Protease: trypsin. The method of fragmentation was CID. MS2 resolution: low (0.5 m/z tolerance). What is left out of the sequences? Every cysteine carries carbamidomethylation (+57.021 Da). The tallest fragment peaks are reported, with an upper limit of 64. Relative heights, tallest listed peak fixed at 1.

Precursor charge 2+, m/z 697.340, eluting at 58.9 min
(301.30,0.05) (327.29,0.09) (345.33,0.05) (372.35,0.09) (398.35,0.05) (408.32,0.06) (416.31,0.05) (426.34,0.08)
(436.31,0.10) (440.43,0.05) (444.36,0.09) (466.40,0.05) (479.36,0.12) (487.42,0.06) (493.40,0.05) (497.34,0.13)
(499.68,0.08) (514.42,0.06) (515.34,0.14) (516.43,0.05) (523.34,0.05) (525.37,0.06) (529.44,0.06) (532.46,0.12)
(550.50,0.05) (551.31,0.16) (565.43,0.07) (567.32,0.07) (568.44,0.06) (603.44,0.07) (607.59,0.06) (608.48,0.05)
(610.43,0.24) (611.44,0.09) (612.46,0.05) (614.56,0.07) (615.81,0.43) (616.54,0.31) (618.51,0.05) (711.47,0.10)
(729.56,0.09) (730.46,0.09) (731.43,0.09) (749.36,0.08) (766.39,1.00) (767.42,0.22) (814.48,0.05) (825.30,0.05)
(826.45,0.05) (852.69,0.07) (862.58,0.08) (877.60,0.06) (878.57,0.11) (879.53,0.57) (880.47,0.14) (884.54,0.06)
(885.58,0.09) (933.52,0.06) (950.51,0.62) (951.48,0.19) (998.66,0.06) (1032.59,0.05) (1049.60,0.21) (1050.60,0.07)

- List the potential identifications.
  GSTVVAITNDM(+15.99)NR
P(correct): 99%

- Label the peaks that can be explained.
  327.29	b4-H2O
345.33	b4
416.31	a5
426.34	b5-H2O
436.31	y3
440.43	y7++
444.36	b5
487.42	a6
497.34	b6-H2O
515.34	b6
516.43	b6 M+1
525.37	y9++
551.31	y4
610.43	b7-H2O
611.44	b7-H2O M+1
616.54	y11-H2O++
711.47	b8-H2O
729.56	b8
749.36	y6-NH3
766.39	y6
767.42	y6 M+1
826.45	b9-NH3
879.53	y7
880.47	y7 M+1
933.52	y8-NH3
950.51	y8
951.48	y8 M+1
1032.59	y9-NH3
1049.60	y9
1050.60	y9 M+1

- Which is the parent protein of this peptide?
  ABC transporter ATP-binding protein (B9G79_00625, A0A1Z3N417, Bdellovibrio bacteriovorus), residues 190 to 202.

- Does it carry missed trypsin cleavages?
  The peptide contains none.

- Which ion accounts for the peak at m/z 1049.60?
  The peak at m/z 1049.60 is assigned to y9, which represents the last 9 residues (VAITNDMNR), charge 1+.

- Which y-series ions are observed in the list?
  y3, y4, y6, y7, y8 and y9.